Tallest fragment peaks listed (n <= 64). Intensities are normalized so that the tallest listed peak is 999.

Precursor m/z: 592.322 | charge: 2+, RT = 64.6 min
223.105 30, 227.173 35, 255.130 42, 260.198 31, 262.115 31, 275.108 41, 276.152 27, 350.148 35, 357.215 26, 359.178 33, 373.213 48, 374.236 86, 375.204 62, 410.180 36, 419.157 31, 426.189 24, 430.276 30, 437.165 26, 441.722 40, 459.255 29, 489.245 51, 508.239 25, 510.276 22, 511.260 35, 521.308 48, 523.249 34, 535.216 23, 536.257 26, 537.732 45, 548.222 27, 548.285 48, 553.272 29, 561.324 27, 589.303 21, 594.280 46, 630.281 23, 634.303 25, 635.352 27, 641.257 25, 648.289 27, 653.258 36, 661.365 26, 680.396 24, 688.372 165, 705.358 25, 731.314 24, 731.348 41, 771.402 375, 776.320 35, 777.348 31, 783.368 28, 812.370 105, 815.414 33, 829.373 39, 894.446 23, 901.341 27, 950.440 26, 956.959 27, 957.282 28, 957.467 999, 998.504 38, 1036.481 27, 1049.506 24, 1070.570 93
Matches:
#1 IIGESYFNLK 0.99
PTMs: none; Bonds covered: 6 of 9; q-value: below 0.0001; Organism: Flavobacterium johnsoniae; Observed mass: 1182.629 Da
Identified fragments: 227.173 b_2, 260.198 y_2, 357.215 y_3-17, 374.236 y_3, 375.204 int(FNL), 437.165 int(GESY), 441.722 y_7-18^2, 521.308 y_4, 771.402 y_6, 957.467 y_8, 1070.570 y_9

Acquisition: Organism: Flavobacterium johnsoniae. Conditions of this sample: medium: CYE medium. The peptides result from digestion with trypsin. The measurements were made on timsTOF Pro.